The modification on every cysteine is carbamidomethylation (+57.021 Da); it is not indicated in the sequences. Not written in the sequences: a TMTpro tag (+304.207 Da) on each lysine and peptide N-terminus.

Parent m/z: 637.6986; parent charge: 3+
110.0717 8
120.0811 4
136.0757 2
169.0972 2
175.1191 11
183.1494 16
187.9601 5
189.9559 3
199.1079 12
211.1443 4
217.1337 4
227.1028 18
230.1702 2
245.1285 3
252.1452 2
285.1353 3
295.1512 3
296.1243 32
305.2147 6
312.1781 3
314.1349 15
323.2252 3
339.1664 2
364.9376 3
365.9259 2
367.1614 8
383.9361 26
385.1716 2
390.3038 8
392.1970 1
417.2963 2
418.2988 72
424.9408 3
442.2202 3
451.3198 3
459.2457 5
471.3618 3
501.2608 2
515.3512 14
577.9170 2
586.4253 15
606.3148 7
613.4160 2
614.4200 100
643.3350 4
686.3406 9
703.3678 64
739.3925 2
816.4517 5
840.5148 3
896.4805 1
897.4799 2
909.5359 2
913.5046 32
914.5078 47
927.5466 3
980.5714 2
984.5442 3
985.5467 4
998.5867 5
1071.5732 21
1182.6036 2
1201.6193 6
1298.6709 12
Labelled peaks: 110.0717 H immonium, 120.0811 F immonium, 169.0972 int(AP), 175.1191 y1, 183.1494 int(PI-CO), 199.1079 int(PE-CO), 211.1443 int(PI), 217.1337 int(PF-CO), 227.1028 int(PE), 245.1285 int(PF), 285.1353 int(FH), 295.1512 y2-NH3, 296.1243 int(PES-H2O), 305.2147 tag ion, 312.1781 y2, 314.1349 int(PES), 385.1716 int(PESA), 390.3038 a1, 392.1970 int(PFF), 418.2988 b1, 442.2202 y3-NH3, 459.2457 y3, 515.3512 b2, 586.4253 a3, 606.3148 y4, 614.4200 b3, 686.3406 y5-NH3, 703.3678 y5, 739.3925 int(PIPFFH), 816.4517 y6, 840.5148 b5, 896.4805 y7-NH3, 897.4799 y7-NH3 isotope, 909.5359 b6-H2O, 913.5046 y7, 927.5466 b6, 980.5714 b7-H2O, 984.5442 y8, 998.5867 b7, 1071.5732 y9, 1182.6036 y10-H2O
Ranking: {"LPVPESAPIPFFHR": "99%"}
Formula: C86[13C]7H140N20[15N]2O21 | Bonds covered: 12 of 13 | Protein: Choline transporter-like protein (SLC44A1, A0A9F5MQH7) | Residues: 121-134 | Residues the ladder does not order: P4-E5

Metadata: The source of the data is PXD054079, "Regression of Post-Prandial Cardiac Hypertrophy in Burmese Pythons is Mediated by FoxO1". The material is from Python bivittatus. The sample: material: heart ventricle tissue; mixed: pooled feeding timepoints (TMT multiplex). Protease: trypsin. Tandem mass spectra were obtained on Q Exactive HF-X. Multiply charged fragments may be listed at their singly charged m/z, since the data were charge-deconvoluted.